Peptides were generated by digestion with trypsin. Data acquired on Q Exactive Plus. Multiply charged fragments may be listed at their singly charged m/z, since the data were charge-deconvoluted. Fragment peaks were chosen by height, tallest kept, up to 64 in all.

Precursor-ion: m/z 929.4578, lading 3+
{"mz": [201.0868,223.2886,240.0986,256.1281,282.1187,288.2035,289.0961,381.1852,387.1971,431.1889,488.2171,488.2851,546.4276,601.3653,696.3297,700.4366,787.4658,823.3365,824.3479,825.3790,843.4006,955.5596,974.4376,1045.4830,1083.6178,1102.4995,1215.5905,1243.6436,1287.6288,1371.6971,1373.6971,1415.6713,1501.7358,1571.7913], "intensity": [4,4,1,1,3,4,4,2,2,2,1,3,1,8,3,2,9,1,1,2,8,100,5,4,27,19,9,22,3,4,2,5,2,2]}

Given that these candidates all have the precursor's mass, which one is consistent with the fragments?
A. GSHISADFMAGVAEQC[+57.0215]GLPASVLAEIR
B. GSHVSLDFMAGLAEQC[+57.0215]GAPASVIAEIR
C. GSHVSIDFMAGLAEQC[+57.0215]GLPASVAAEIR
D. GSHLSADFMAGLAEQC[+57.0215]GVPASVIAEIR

Pick B, GSHVSLDFMAGLAEQC[+57.0215]GAPASVIAEIR. The counts of b and y ions that match are 7 for A, 19 for B, 15 for C and 7 for D.

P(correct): 99%
Fragment assignments:
internal AE: 201.09
internal PAS: 256.13
b_3+: 282.12
y_2+: 288.20
internal QC[+57.0215]: 289.10
b_4+: 381.19
y_4+: 488.29
y_5+: 601.37
b_7+: 696.33
y_6+: 700.44
y_7+: 787.47
b_8-H2O+: 825.38
b_8+: 843.40
y_9+: 955.56
b_9+: 974.44
b_10+: 1045.48
y_11+: 1083.62
b_11+: 1102.50
b_12+: 1215.59
y_12+: 1243.64
y_13+: 1371.70
b_14+: 1415.67
y_15+: 1571.79